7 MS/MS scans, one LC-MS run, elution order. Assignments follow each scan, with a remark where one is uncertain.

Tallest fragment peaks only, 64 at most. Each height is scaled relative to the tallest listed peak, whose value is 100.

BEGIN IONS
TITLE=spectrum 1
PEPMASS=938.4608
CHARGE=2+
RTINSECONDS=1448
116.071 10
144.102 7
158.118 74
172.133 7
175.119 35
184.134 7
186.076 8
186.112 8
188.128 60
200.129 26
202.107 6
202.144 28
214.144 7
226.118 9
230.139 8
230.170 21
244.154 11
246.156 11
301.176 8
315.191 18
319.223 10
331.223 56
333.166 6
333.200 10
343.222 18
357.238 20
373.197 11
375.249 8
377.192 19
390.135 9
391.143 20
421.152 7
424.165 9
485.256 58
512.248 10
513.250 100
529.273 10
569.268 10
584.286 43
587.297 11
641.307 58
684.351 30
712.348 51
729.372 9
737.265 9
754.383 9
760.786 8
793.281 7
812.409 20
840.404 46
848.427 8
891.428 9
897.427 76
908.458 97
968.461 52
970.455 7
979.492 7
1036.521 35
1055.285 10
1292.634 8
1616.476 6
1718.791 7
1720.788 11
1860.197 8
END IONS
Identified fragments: 175.119 = y1 +R; 529.273 = y5; 754.383 = y8 +PAG; 908.458 = y10 +PG; 979.492 = y11 +A; 1036.521 = y12 +G; 1292.634 = y15 +GAQ; 513.250 = b3 +[+229.1629]-D[-18.0106]GE; 584.286 = b4 +A; 641.307 = b5 +G; 712.348 = b6 +A; 840.404 = b7 +Q; 897.427 = b8 +G; 968.461 = b9 +A; 512.248 = y5-NH3; 569.268 = y6-NH3; 891.428 = y10-NH3; 485.256 = a3; 684.351 = a6; 812.409 = a7; 226.118 = int(GAP); 230.170 = tag ion
Putative peptide: [+229.1629]-D[-18.0106]GEAGAQGAPGPAGPAGER [likely]; [+229.1629]-DGE[-18.0106]AGAQGAPGPAGPAGER [long shot]
These differ only in where the modification sits.
From protein: Collagen alpha-1(I) chain (Col1a1, P11087)
Residues: 602-620
Measured neutral mass: 1874.907 Da

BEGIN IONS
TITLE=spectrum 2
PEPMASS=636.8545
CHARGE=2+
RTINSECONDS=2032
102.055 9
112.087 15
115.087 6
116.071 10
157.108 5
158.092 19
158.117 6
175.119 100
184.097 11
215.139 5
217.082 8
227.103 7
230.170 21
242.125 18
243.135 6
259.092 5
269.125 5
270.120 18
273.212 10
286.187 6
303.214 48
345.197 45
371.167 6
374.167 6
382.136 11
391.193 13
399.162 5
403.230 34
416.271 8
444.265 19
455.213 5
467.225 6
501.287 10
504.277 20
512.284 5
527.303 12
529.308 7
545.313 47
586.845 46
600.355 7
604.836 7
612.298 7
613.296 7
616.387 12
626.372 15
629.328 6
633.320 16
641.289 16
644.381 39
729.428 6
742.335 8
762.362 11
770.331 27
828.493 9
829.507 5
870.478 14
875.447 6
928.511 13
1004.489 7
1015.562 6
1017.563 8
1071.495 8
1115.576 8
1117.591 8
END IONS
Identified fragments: 175.119 = y1 +R; 403.230 = y2 +K[+100.0160]; 629.328 = y4 +PE; 928.511 = y7 +VTV; 345.197 = b1 +[+229.1629]-D; 444.265 = b2 +V; 545.313 = b3 +T; 644.381 = b4 +V; 870.478 = b6 +PE; 157.108 = y1-H2O; 158.092 = y1-NH3; 612.298 = y4-NH3; 527.303 = b3-H2O; 626.372 = b4-H2O; 416.271 = a2; 616.387 = a4; 227.103 = int(PE); 455.213 = int(PEK[+100.0160]); 102.055 = immonium E; 112.087 = immonium R-NH3; 230.170 = tag ion
Putative peptide: [+229.1629]-DVTVPEK[+100.0160]R [very likely]
Molecular formula: C52[13C]4H94N13[15N]O19
From protein: Titin (Ttn, A2ASS6)
Residues: 13283-13290
Measured neutral mass: 1271.694 Da

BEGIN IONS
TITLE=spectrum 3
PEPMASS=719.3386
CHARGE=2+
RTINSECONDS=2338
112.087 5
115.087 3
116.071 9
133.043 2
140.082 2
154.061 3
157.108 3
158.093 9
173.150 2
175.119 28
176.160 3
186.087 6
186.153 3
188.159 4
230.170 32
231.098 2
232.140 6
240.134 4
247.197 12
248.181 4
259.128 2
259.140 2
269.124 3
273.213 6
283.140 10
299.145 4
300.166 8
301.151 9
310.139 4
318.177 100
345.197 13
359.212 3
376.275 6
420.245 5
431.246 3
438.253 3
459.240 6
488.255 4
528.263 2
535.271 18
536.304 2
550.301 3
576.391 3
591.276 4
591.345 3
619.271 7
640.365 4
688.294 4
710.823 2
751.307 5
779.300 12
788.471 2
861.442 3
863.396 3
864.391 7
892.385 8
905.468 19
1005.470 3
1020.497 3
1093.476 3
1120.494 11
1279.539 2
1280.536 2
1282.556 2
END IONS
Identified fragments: 175.119 = y1 +R; 318.177 = y2 +E[+14.0157]; 1093.476 = y8; 345.197 = b1 +[+229.1629]-D; 459.240 = b2 +N; 619.271 = b3 +C[+57.0215]; 779.300 = b4 +C[+57.0215]; 892.385 = b5 +I; 1005.470 = b6 +L; 1120.494 = b7 +D; 157.108 = y1-H2O; 158.093 = y1-NH3; 300.166 = y2-H2O; 301.151 = y2-NH3; 431.246 = a2; 591.276 = a3; 751.307 = a4; 864.391 = a5; 710.823 = p-NH3^2; 112.087 = immonium R-NH3; 133.043 = immonium C(cam); 230.170 = tag ion
Putative peptide: [+229.1629]-DNC[+57.0215]C[+57.0215]ILDE[+14.0157]R [very likely]
Molecular formula: C54[13C]4H97N16[15N]O21S2
From protein: Fibrinogen gamma chain (Fgg, Q8VCM7)
Residues: 31-39
Measured neutral mass: 1436.663 Da

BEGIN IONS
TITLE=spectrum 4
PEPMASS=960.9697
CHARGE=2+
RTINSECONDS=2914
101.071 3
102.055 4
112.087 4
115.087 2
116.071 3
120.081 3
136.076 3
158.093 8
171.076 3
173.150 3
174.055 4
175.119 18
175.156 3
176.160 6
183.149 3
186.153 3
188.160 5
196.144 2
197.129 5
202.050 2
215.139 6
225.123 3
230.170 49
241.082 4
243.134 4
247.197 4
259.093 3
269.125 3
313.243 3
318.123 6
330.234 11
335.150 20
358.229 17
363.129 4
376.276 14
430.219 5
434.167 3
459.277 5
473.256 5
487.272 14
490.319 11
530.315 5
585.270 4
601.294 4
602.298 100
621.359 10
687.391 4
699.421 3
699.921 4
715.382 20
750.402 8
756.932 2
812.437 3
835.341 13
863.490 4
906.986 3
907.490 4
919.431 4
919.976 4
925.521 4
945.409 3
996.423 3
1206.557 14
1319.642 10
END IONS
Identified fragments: 175.119 = y1 +R; 335.150 = y2 +C[+57.0215]; 996.423 = y8; 1206.557 = y10 +PI; 1319.642 = y11 +I; 358.229 = b1 +[+229.1629]-Q; 487.272 = b2 +E; 602.298 = b3 +D; 715.382 = b4 +I; 812.437 = b5 +P; 925.521 = b6 +I; 158.093 = y1-NH3; 318.123 = y2-NH3; 835.341 = y6-NH3; 585.270 = b3-NH3; 330.234 = a1; 459.277 = a2; 687.391 = a4; 363.129 = int(SGW[+31.9898]); 434.167 = int(SGW[+31.9898]A); 101.071 = immonium Q; 102.055 = immonium E; 112.087 = immonium R-NH3; 230.170 = tag ion
Putative peptide: [+229.1629]-QEDIPISGW[+31.9898]AVEC[+57.0215]R [likely]
Measured neutral mass: 1919.925 Da

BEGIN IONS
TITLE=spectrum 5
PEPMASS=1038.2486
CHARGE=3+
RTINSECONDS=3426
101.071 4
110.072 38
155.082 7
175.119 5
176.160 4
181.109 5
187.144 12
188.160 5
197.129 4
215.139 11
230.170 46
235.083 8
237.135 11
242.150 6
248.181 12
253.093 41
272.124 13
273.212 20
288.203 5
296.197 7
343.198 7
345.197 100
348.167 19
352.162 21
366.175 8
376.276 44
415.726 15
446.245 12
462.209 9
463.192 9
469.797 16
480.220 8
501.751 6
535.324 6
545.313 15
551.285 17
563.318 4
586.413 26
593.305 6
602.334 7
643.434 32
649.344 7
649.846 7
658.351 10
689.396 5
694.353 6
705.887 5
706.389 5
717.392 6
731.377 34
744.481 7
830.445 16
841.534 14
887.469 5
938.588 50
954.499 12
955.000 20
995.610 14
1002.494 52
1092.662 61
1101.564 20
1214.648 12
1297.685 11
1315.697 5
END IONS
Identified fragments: 376.276 = y1 +K[+229.1629]; 586.413 = y3 +PI; 643.434 = y4 +G; 744.481 = y5 +T; 841.534 = y6 +P; 938.588 = y7 +P; 469.797 = y7^2; 995.610 = y8 +G; 1092.662 = y9 +P; 345.197 = b1 +[+229.1629]-N[+0.9840]; 446.245 = b2 +T; 545.313 = b3 +V; 602.334 = b4 +G; 731.377 = b5 +E; 830.445 = b6 +V; 887.469 = b7 +G; 1002.494 = b8 +D; 1101.564 = b9 +V; 1214.648 = b10 +I; 1315.697 = b11 +T; 954.499 = b16^2; 1297.685 = b11-H2O; 155.082 = int(PG); 187.144 = int(IT-CO); 197.129 = int(IT-H2O); 215.139 = int(IT); 237.135 = int(VH); 242.150 = int(IQ); 253.093 = int(HD); 272.124 = int(VGD); 343.198 = int(TIQ); 352.162 = int(VHD); 366.175 = int(HDI); 480.220 = int(QVHD); 563.318 = int(PPTGPI); 101.071 = immonium Q; 110.072 = immonium H; 230.170 = tag ion; 955.000 = b16^2 M+1
Putative peptide: [+229.1629]-N[+0.9840]TVGEVGDVITIQVHDIPGPPTGPIK[+229.1629] [near certain]
Molecular formula: C134[13C]8H232N32[15N]2O43
From protein: Titin (Ttn, A2ASS6)
Residues: 22931-22956
Measured neutral mass: 3111.724 Da

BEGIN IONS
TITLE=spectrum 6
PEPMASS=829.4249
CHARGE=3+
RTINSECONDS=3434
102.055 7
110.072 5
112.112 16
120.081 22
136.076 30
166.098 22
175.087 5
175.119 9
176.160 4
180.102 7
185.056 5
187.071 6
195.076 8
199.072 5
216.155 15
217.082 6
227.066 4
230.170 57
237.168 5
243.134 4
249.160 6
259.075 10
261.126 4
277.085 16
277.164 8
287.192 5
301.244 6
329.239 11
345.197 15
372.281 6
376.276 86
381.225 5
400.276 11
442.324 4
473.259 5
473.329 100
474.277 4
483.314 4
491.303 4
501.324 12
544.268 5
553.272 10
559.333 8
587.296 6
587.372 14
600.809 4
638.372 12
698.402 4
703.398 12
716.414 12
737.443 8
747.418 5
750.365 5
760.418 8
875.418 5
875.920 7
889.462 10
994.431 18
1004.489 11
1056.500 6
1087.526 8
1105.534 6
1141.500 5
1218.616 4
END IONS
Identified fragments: 376.276 = y1 +K[+229.1629]; 473.329 = y2 +P; 237.168 = y2^2; 587.372 = y3 +N; 716.414 = y4 +E; 287.192 = b1 +[+229.1629]-G; 400.276 = b2 +I; 501.324 = b3 +T; 703.398 = b4 +W[+15.9949]; 760.418 = b5 +G; 889.462 = b6 +E; 1004.489 = b7 +D; 1105.534 = b8 +T; 1218.616 = b9 +L; 698.402 = y4-H2O; 483.314 = b3-H2O; 1087.526 = b8-H2O; 372.281 = a2; 187.071 = int(GE); 199.072 = int(DT-H2O); 217.082 = int(DT); 243.134 = int(LE); 259.075 = int(M[+15.9949]E-H2O); 261.126 = int(LM[+15.9949]); 277.085 = int(M[+15.9949]E); 102.055 = immonium E; 136.076 = immonium Y; 230.170 = tag ion
Putative peptide: [+229.1629]-GITW[+15.9949]GEDTLM[+15.9949]EYLENPK[+229.1629] [very likely]
Molecular formula: C105[13C]8H174N22[15N]2O36S
From protein: Cytochrome c, somatic (Cycs, P62897)
Residues: 57-73
Measured neutral mass: 2485.253 Da

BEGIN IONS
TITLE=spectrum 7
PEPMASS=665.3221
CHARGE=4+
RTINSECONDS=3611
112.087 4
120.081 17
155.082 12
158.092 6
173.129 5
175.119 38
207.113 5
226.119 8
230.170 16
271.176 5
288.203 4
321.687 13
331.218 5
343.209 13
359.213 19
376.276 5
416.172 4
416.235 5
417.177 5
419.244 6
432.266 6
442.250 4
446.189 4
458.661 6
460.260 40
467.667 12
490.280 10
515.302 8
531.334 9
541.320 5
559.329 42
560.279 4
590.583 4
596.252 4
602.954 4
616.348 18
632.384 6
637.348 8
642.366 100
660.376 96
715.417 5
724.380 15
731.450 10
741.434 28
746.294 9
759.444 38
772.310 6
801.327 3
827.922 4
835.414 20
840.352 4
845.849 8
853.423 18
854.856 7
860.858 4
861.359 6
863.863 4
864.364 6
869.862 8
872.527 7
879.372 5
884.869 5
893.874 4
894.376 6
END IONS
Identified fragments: 175.119 = y1 +R; 288.203 = y2 +I; 419.244 = y3 +M; 490.280 = y4 +A; 637.348 = y5 +F; 724.380 = y6 +S; 853.423 = y7 +E; 893.874 = y16^2; 359.213 = b1 +[+229.1629]-E; 460.260 = b2 +T; 559.329 = b3 +V; 660.376 = b4 +T; 759.444 = b5 +V; 872.527 = b6 +L; 158.092 = y1-NH3; 271.176 = y2-NH3; 835.414 = y7-H2O; 772.310 = y13-H2O^2; 884.869 = y16-H2O^2; 442.250 = b2-H2O; 541.320 = b3-H2O; 642.366 = b4-H2O; 741.434 = b5-H2O; 331.218 = a1; 432.266 = a2; 531.334 = a3; 632.384 = a4; 731.450 = a5; 155.082 = int(PG); 226.119 = int(PGA); 112.087 = immonium R-NH3; 120.081 = immonium F; 230.170 = tag ion; 894.376 = y16^2 M+1
Putative peptide: [+229.1629]-ETVTVLPGASFFSSDESFAMIR with a calcium ion in place of two protons (+37.947 Da) (unlocalised) [very likely]
From protein: Succinyl-CoA:3-ketoacid coenzyme A transferase 1, mitochondrial (Oxct1, Q9D0K2)
Residues: 369-390
Measured neutral mass: 2657.259 Da

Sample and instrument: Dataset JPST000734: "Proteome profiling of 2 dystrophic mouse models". Organism(s): Mus musculus. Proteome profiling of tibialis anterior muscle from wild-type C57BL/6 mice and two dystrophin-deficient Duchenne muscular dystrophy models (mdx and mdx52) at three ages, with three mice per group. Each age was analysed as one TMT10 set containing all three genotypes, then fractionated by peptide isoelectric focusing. Sample conditions: strain: C57BL/6 background; material: tibialis anterior muscle; health: mixed: healthy and Duchenne muscular dystrophy models; time: 16 weeks of age; multiplexed genotypes: wild type, mdx, mdx52 (3 mice each); fraction: IEF fraction 20. The sample was digested using trypsin. The mass spectrometer used was Q Exactive, with HCD as the fragmentation method.